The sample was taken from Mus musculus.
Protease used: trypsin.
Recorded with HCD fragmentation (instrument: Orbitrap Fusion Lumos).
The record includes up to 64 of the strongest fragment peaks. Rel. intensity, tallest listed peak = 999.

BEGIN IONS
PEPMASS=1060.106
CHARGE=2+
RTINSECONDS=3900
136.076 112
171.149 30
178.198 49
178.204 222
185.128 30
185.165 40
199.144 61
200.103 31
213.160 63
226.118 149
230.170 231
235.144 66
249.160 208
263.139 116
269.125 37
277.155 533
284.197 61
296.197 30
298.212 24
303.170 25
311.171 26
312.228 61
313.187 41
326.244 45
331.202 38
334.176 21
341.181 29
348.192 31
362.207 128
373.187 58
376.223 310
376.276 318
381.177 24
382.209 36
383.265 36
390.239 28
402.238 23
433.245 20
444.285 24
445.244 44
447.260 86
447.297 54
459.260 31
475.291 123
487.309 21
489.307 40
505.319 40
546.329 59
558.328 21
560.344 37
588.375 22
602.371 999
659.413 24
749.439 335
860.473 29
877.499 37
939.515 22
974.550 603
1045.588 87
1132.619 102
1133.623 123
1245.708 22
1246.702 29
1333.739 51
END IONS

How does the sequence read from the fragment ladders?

The uncharged mass of the precursor at m/z 1060.106 (2+) is 2118.197 Da.

y ions, from the C-terminus, starting at water plus a proton (19.018):
y1 376.276: +357.258 = K(+229.16)
y2 505.319: +129.043 = E
y3 602.371: +97.052 = P
y4 749.439: +147.068 = F
y5 877.499: +128.060 = Q
y6 974.550: +97.051 = P
y7 1045.588: +71.038 = A
y8 1132.619: +87.031 = S
y9 1245.708: +113.089 = L/I
Interval from the last y ion to the full peptide (MH+): 873.50 = an unread stretch

Starting from a proton (1.007), the b series reads from the N-terminus:
b2 277.155: +276.148 = tentatively L/I + Y, order unknown
b3 376.223: +99.068 = V
b4 475.291: +99.068 = V
b5 588.375: +113.084 = L/I
b6 659.413: +71.038 = A

Joining the ladders at b 659.413 and y 1245.708: 215.09 = tentatively N + T, or Q + S, order unknown

Together the steps give [gap 276.148]VVLA[gap 215.09]LSAPQFPEK(+229.16), with each open stretch written as its mass. Leu and Ile weigh the same, so both are written L.

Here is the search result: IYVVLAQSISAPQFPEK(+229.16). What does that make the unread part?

IY accounts for the 276.148 gap (calc. 276.147).
QS accounts for the 215.09 gap (calc. 215.091).
The peptide's calculated mass is 2118.193 Da.

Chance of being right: 0.99
Assignments:
136.08: imm. Y
171.15: int VV-CO
185.13: int LA
185.17: int VL-CO
199.14: int VV
200.10: int AQ
213.16: int VL
226.12: int PQ
230.17: intact tag
235.14: int YV-CO
249.16: a2
263.14: int YV
277.16: b2
284.20: int VLA
312.23: int VVL
313.19: int LAQ
362.21: int YVV
373.19: int PQF
376.22: b3
376.28: y1
383.27: int VVLA
447.30: a4
475.29: b4
487.31: y2-H2O
505.32: y2
588.38: b5
602.37: y3
659.41: b6
749.44: y4
860.47: y5-NH3
877.50: y5
974.55: y6
1045.59: y7
1132.62: y8
1133.62: y8 isotope
1245.71: y9
1246.70: y9 isotope